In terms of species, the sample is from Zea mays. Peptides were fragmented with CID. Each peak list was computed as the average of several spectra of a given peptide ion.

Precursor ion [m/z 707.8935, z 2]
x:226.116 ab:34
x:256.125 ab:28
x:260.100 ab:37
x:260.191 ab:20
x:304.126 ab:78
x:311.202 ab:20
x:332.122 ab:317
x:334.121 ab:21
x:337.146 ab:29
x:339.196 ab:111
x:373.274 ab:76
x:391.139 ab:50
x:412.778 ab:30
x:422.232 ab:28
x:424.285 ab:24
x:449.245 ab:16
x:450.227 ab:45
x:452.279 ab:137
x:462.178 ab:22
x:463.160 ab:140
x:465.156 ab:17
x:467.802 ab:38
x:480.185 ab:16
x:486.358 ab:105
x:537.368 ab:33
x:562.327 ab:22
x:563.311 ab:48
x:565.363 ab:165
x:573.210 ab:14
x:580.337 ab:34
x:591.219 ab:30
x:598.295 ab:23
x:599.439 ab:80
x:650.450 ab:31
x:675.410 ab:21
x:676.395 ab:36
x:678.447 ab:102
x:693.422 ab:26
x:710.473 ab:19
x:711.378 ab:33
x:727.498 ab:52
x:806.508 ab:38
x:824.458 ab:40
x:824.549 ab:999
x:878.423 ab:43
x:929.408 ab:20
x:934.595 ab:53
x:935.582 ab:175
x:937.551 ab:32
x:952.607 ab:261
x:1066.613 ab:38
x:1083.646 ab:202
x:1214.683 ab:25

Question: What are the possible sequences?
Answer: (ac)-SAMMQPQIILLK 99%

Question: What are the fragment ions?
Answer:
226.116	QP internal
260.100	MQ internal
260.191	y2
304.126	a3
332.122	b3
334.121	AMM internal
339.196	PQI internal
373.274	y3
391.139	MMQ internal
412.778	y7^2+
452.279	PQII internal
462.178	AMMQ internal
463.160	b4
486.358	y4
565.363	PQIIL internal
573.210	b5-H2O
591.219	b5
599.439	y5
678.447	PQIILL internal
710.473	y6-NH3
727.498	y6
824.549	y7
929.408	b8
935.582	y8-NH3
952.607	y8
1066.613	y9-NH3
1083.646	y9
1214.683	y10